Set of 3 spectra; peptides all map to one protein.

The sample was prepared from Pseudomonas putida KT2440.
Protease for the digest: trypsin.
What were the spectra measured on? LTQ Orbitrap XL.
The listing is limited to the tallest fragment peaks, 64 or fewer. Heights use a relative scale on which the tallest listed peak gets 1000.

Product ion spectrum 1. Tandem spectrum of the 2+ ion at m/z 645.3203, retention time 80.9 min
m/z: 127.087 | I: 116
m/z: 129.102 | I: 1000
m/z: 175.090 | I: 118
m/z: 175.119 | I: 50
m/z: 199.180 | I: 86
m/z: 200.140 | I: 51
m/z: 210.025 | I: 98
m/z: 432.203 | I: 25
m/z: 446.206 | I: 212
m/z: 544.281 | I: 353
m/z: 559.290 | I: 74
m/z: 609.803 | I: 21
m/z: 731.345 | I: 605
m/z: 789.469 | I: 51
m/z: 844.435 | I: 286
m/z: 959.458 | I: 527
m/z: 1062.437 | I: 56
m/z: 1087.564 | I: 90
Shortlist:
1) AMKDIGLEC(+57.02)PR, 99%
Labelled peaks:
m/z 175.090: a2
m/z 175.119: y1
m/z 432.203: y3
m/z 446.206: b4
m/z 544.281: y9^2+
m/z 559.290: b5
m/z 609.803: y10^2+
m/z 731.345: y6
m/z 844.435: y7
m/z 959.458: y8
m/z 1087.564: y9

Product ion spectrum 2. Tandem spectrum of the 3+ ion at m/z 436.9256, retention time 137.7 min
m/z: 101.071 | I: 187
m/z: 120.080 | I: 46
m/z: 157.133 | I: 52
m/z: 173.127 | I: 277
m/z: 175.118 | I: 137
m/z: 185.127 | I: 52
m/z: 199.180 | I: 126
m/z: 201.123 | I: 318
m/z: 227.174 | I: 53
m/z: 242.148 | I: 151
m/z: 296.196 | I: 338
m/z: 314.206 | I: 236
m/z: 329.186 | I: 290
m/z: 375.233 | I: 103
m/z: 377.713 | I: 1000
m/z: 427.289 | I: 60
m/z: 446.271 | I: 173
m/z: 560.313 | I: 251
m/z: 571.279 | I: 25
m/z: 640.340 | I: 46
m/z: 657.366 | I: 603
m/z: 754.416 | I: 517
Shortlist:
1) LSLLQPPNATVR, 99%
Labelled peaks:
m/z 101.071: Q immonium
m/z 173.127: a2
m/z 175.118: y1
m/z 199.180: internal-LL-28
m/z 201.123: b2
m/z 227.174: internal-LL
m/z 242.148: internal-LQ
m/z 296.196: b3-18
m/z 314.206: b3
m/z 329.186: y6^2+
m/z 375.233: y3
m/z 377.713: y7^2+
m/z 427.289: b4
m/z 446.271: y4
m/z 560.313: y5
m/z 640.340: y6-17
m/z 657.366: y6
m/z 754.416: y7

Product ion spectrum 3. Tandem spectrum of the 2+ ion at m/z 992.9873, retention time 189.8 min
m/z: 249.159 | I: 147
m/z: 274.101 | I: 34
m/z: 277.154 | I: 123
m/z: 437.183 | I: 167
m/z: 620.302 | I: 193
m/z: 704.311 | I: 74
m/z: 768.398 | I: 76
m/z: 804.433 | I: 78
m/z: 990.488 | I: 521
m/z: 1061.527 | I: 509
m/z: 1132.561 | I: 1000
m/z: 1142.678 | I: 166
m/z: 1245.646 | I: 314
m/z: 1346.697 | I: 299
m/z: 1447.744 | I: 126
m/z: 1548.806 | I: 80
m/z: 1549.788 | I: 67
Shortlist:
1) IYC(+57.02)TTTIAAGEAIC(+57.02)EALK, 99%
Labelled peaks:
m/z 249.159: a2
m/z 277.154: b2
m/z 437.183: b3
m/z 620.302: y5
m/z 804.433: y7
m/z 990.488: y9
m/z 1061.527: y10
m/z 1132.561: y11
m/z 1245.646: y12
m/z 1346.697: y13
m/z 1447.744: y14
m/z 1548.806: y15

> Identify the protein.
Carbamoyl phosphate synthase large chain (carB, Q88DU6).

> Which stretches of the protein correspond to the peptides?
AMKDIGLECPR (135-145), LSLLQPPNATVR (684-695), IYCTTTIAAGEAICEALK (1037-1054).

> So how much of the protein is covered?
41 of the 1073 residues, or 4%.